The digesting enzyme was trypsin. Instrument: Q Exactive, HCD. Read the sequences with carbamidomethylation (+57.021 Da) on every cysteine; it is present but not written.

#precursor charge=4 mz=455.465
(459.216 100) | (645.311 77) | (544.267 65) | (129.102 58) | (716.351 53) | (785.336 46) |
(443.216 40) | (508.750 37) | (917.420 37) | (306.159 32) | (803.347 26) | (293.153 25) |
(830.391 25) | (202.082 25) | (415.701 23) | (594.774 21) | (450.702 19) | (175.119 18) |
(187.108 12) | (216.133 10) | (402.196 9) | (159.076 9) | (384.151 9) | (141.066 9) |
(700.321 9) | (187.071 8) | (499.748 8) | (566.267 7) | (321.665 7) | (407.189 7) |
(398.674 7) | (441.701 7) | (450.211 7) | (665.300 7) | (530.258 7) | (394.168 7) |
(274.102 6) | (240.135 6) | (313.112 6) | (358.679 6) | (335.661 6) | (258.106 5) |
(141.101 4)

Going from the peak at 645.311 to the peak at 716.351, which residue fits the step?
Measured gap 71.040 versus residue mass 71.037: a match to alanine (A).

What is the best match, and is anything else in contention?
SKGEAGTGDVSNATTHMR, secure, 98%

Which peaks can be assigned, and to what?
- y1, 175.119
- y2, 306.159
- y3, 443.216
- y4, 544.267
- y5, 645.311
- y6, 716.351
- y6++, 358.679
- y7, 830.391
- y7++, 415.701
- y8, 917.420
- y8++, 459.216
- y9++, 508.750
- y10++, 566.267
- y11++, 594.774
- b2, 216.133
- b4, 402.196
- b6, 530.258
- b9, 803.347
- y7-NH3++, 407.189
- y8-H2O++, 450.211
- y8-NH3++, 450.702
- y9-H2O++, 499.748
- y13-NH3++, 665.300
- y14-H2O++, 700.321
- b8-H2O++, 335.661
- b9-H2O, 785.336
- int(GT-H2O), 141.066
- int(GT), 159.076
- int(GE), 187.071
- int(VS), 187.108
- int(SN), 202.082
- int(GEA), 258.106
- int(TGD), 274.102

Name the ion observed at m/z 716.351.
The signal at m/z 716.351 is annotated y6: the last 6 residues (ATTHMR), charge 1+.